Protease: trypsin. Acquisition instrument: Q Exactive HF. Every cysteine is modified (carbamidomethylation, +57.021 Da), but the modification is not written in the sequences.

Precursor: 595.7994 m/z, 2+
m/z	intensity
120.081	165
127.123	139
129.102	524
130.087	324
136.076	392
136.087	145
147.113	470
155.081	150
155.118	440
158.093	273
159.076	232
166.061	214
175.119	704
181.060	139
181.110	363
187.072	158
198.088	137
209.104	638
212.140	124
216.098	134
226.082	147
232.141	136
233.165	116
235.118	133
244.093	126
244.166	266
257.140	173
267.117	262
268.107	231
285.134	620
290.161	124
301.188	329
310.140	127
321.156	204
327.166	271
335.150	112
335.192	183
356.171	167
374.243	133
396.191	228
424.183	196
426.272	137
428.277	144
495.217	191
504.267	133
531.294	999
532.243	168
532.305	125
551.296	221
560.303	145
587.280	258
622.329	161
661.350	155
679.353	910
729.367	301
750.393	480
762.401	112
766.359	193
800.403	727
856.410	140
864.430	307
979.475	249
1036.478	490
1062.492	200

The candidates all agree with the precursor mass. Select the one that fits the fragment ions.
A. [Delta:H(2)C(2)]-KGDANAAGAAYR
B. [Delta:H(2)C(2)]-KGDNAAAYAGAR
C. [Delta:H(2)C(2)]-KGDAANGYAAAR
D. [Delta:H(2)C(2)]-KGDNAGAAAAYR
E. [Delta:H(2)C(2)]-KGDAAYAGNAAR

D, namely [Delta:H(2)C(2)]-KGDNAGAAAAYR. Tally of matched b and y ions: 9 for A, 9 for B, 8 for C, 13 for D and 7 for E.

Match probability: 0.90
Labelled peaks:
mz,ion
127.123,a1
136.076,Y immonium
155.118,b1
158.093,y1-NH3
175.119,y1
212.140,b2
285.134,b6^2
310.140,b3-NH3
321.156,y2-NH3
327.166,b3
356.171,b8^2
424.183,b4-NH3
495.217,b5-NH3
551.296,y5
587.280,prec-NH3^2
622.329,y6
679.353,y7
750.393,y8
864.430,y9
979.475,y10
1036.478,y11